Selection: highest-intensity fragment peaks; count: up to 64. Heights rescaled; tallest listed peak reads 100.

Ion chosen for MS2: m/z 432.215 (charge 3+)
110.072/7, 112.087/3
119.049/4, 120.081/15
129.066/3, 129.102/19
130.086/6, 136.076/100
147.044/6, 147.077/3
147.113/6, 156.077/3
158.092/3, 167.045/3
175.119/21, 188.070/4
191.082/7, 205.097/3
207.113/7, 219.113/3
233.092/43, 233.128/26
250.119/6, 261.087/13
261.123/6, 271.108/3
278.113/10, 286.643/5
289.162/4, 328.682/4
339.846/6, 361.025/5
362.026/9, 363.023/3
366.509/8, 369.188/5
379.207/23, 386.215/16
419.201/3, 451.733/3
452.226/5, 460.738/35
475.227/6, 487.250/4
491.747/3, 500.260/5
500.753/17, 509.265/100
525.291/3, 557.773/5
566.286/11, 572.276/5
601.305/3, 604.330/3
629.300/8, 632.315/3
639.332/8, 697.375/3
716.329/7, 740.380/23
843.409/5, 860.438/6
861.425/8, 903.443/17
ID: YNPYTNRPNR
Posterior probability: 99%
Other possibilities: none close
PTMs: none
Chemical formula: C56H83N19O17
Calculated mass: 1293.6214 Da
From protein: Nuclear RNA export factor 1 (Nxf1, Q99JX7)
Position in protein: 71-80
Observed mass: 1293.623 Da
Peak annotations: 175.119 is y1; 289.162 is y2; 386.215 is y3; 328.682 is y5++; 379.207 is y6++; 460.738 is y7++; 509.265 is y8++; 339.846 is y8+++; 566.286 is y9++; 278.113 is b2; 158.092 is y1-NH3; 369.188 is y3-NH3; 525.291 is y4-NH3; 639.332 is y5-NH3; 740.380 is y6-NH3; 903.443 is y7-NH3; 451.733 is y7-H2O++; 452.226 is y7-NH3++; 500.260 is y8-H2O++; 500.753 is y8-NH3++; 557.773 is y9-NH3++; 261.087 is b2-NH3; 250.119 is a2; 233.128 is internal-PY-CO; 261.123 is internal-PY; 632.315 is internal-PYTNR; 112.087 is R-NH3 immonium; 136.076 is Y immonium

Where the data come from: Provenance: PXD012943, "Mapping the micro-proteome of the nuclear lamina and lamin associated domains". The sample was taken from Mus musculus. Digestion enzyme: trypsin. Which instrument and fragmentation? LTQ Orbitrap and HCD.